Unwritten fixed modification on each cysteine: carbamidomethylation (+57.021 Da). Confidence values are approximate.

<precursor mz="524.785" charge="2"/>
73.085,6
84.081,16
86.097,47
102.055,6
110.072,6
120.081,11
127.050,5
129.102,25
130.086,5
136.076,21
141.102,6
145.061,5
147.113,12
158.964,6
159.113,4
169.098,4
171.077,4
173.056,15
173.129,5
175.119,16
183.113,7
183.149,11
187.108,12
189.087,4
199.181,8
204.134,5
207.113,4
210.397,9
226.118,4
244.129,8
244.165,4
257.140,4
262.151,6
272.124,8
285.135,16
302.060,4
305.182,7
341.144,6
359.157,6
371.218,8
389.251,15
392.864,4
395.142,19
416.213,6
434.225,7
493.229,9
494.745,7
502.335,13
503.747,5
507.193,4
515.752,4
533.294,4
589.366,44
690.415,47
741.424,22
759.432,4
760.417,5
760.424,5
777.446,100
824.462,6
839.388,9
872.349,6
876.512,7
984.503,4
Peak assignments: 175.119 is y1 +R, 389.251 is y3 +TL, 502.335 is y4 +I, 589.366 is y5 +S, 690.415 is y6 +T, 777.446 is y7 +S, 876.512 is y8 +V, 173.056 is b2 +GD, 272.124 is b3 +V, 359.157 is b4 +S, 759.432 is y7-H2O, 760.417 is y7-NH3, 341.144 is b4-H2O, 145.061 is a2, 244.129 is a3, 159.113 is VS-CO internal, 169.098 is VS-H2O internal, 171.077 is ST-H2O internal, 187.108 is VS internal, 189.087 is ST internal, 86.097 is imm(L/I)
Best hit: GDVSTSITLR (confidence 99%)
Mods: none
Share of listed intensity explained: 52%
Bonds covered: 7 of 9
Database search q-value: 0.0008
Protein match: Uncharacterized protein (NVIE_016740, A0A060HS03)
Residues: 701-710
Species: Nitrososphaera viennensis
Neutral mass: 1047.555 Da
Stretches of unproven order: G1-D2, T8-L9

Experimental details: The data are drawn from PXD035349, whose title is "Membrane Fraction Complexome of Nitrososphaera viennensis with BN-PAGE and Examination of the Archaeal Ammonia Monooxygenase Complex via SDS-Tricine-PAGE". This one is from Nitrososphaera viennensis EN76. Experimental condition: strain: EN76; material: membrane fraction; medium: freshwater medium with ammonium chloride and pyruvate; setting: continuous bioreactor culture; extract: n-dodecyl-beta-D-maltoside solubilised membrane proteins, gel bands. The digestion used trypsin. Acquisition instrument: Q Exactive HF. The software merged each recognised isotope cluster into one peak at charge 1.